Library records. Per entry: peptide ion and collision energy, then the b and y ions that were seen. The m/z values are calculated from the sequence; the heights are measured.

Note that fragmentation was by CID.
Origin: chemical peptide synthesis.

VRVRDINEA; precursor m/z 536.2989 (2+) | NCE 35
<pre>
219.098 / 20 <y2>
256.177 / 100 <b2>
313.690 / 999 <b5^2>
333.140 / 20 <y3>
355.245 / 20 <b3>
370.232 / 60 <b6^2>
427.254 / 50 <b7^2>
446.225 / 100 <y4>
486.765 / 20 <y8^2>
491.775 / 460 <b8^2>
511.346 / 50 <b4>
626.373 / 250 <b5>
739.457 / 10 <b6>
816.421 / 100 <y7>
</pre>

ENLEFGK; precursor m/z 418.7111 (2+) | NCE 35
<pre>
147.113 / 20 <y1>
204.134 / 420 <y2>
244.093 / 30 <b2>
297.168 / 20 <y5^2>
351.203 / 999 <y3>
357.177 / 10 <b3>
480.245 / 420 <y4>
593.329 / 120 <y5>
</pre>

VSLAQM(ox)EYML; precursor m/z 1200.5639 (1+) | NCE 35
<pre>
646.323 / 60 <b6>
702.284 / 70 <y5>
775.365 / 140 <b7>
830.342 / 160 <y6>
901.379 / 80 <y7>
938.429 / 539 <b8>
1014.463 / 140 <y8>
1069.469 / 999 <b9>
1101.495 / 20 <y9>
</pre>

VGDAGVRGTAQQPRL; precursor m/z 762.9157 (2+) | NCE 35
<pre>
385.256 / 20 <y3>
499.251 / 10 <b6>
513.314 / 20 <y4>
570.791 / 170 <b12^2>
591.839 / 10 <y11^2>
619.318 / 10 <b13^2>
627.357 / 999 <y12^2>
641.373 / 10 <y5>
655.352 / 20 <b7>
684.871 / 40 <y13^2>
697.368 / 70 <b14^2>
712.374 / 20 <b8>
813.421 / 10 <b9>
870.479 / 80 <y8>
1012.517 / 20 <b11>
1140.576 / 60 <b12>
</pre>

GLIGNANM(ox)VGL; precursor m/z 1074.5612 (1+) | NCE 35
<pre>
435.227 / 14 <y4>
526.298 / 70 <b6>
549.270 / 197 <y5>
620.307 / 84 <y6>
640.341 / 70 <b7>
734.350 / 70 <y7>
787.377 / 267 <b8>
791.372 / 535 <y8>
886.445 / 999 <b9>
904.456 / 492 <y9>
943.467 / 324 <b10>
</pre>

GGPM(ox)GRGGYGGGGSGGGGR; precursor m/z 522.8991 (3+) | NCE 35
<pre>
212.103 / 32 <b3>
245.622 / 64 <y6^2>
274.133 / 129 <y7^2>
289.162 / 97 <y3>
302.644 / 32 <y8^2>
346.183 / 387 <y4>
359.138 / 258 <b4>
359.665 / 64 <y10^2>
403.205 / 967 <y5>
416.160 / 161 <b5>
425.187 / 612 <b9^2>
441.197 / 129 <y11^2>
453.698 / 258 <b10^2>
482.209 / 322 <b11^2>
490.237 / 676 <y6>
498.218 / 258 <y13^2>
510.719 / 709 <b12^2>
539.230 / 354 <b13^2>
547.258 / 387 <y7>
572.261 / 97 <b6>
576.269 / 64 <y14^2>
582.746 / 322 <b14^2>
604.280 / 290 <y8>
604.779 / 999 <y15^2>
611.257 / 354 <b15^2>
629.282 / 64 <b7>
639.768 / 129 <b16^2>
661.301 / 580 <y9>
678.297 / 97 <y16^2>
686.304 / 129 <b8>
718.323 / 419 <y10>
726.823 / 97 <y17^2>
849.367 / 161 <b9>
906.389 / 32 <b10>
963.410 / 64 <b11>
995.429 / 32 <y13>
1020.432 / 32 <b12>
1077.453 / 32 <b13>
</pre>

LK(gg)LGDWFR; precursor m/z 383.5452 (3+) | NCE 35
<pre>
161.597 / 20 <y2^2>
175.119 / 110 <y1>
178.618 / 20 <b2^2>
235.160 / 40 <b3^2>
254.637 / 450 <y3^2>
263.671 / 60 <b4^2>
312.150 / 210 <y4^2>
321.184 / 440 <b5^2>
322.187 / 999 <y2>
340.661 / 90 <y5^2>
356.229 / 390 <b2>
397.203 / 450 <y6^2>
414.224 / 340 <b6^2>
469.313 / 70 <b3>
487.758 / 60 <b7^2>
508.267 / 470 <y3>
518.272 / 240 <y7^2>
526.335 / 90 <b4>
623.294 / 160 <y4>
641.362 / 350 <b5>
680.315 / 110 <y5>
793.399 / 20 <y6>
827.441 / 10 <b6>
</pre>

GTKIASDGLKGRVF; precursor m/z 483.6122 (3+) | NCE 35
<pre>
159.076 / 10 <b2>
166.086 / 50 <y1>
287.171 / 90 <b3>
303.690 / 90 <y5^2>
360.232 / 20 <y6^2>
365.690 / 10 <b8^2>
388.742 / 969 <y7^2>
400.255 / 210 <b4>
421.256 / 20 <y3>
422.232 / 30 <b9^2>
446.256 / 40 <y8^2>
471.293 / 80 <b5>
478.277 / 180 <y4>
489.772 / 50 <y9^2>
514.790 / 10 <b11^2>
525.291 / 999 <y10^2>
558.325 / 30 <b6>
581.833 / 989 <y11^2>
592.841 / 30 <b12^2>
606.372 / 180 <y5>
642.375 / 140 <b13^2>
645.880 / 240 <y12^2>
673.352 / 280 <b7>
730.373 / 40 <b8>
776.478 / 30 <y7>
843.457 / 40 <b9>
978.537 / 10 <y9>
</pre>

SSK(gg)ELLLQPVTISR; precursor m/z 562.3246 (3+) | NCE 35
<pre>
262.151 / 30 <y2>
336.706 / 450 <y6^2>
375.235 / 40 <y3>
386.714 / 40 <b6^2>
400.735 / 70 <y7^2>
417.209 / 30 <b3>
443.256 / 210 <b7^2>
457.277 / 80 <y8^2>
476.283 / 160 <y4>
507.285 / 689 <b8^2>
513.819 / 50 <y9^2>
546.252 / 30 <b4>
575.351 / 50 <y5>
605.346 / 70 <b10^2>
634.882 / 10 <y11^2>
655.869 / 30 <b11^2>
659.336 / 80 <b5>
672.404 / 999 <y6>
712.411 / 10 <b12^2>
755.927 / 50 <b13^2>
772.420 / 190 <b6>
800.462 / 100 <y7>
885.504 / 80 <b7>
1013.563 / 140 <b8>
</pre>

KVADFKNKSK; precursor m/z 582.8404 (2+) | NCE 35
<pre>
228.171 / 55 <b2>
234.145 / 83 <y2>
299.208 / 28 <b3>
376.227 / 28 <y6^2>
414.235 / 278 <b4>
433.740 / 28 <y7^2>
466.272 / 194 <b8^2>
469.259 / 222 <y8^2>
476.283 / 111 <y4>
509.788 / 666 <b9^2>
518.793 / 999 <y9^2>
561.303 / 166 <b5>
604.378 / 55 <y5>
689.398 / 83 <b6>
751.446 / 416 <y6>
803.441 / 28 <b7>
866.473 / 111 <y7>
931.536 / 222 <b8>
937.510 / 416 <y8>
1018.568 / 139 <b9>
1036.579 / 333 <y9>
</pre>

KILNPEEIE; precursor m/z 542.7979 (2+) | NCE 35
<pre>
242.186 / 40 <b2>
261.145 / 280 <y2>
283.687 / 60 <b5^2>
348.208 / 10 <b6^2>
355.270 / 230 <b3>
390.187 / 40 <y3>
412.729 / 190 <b7^2>
469.313 / 999 <b4>
519.230 / 100 <y4>
566.366 / 20 <b5>
616.282 / 729 <y5>
695.409 / 90 <b6>
730.325 / 300 <y6>
824.451 / 649 <b7>
843.409 / 40 <y7>
937.535 / 929 <b8>
956.494 / 40 <y8>
</pre>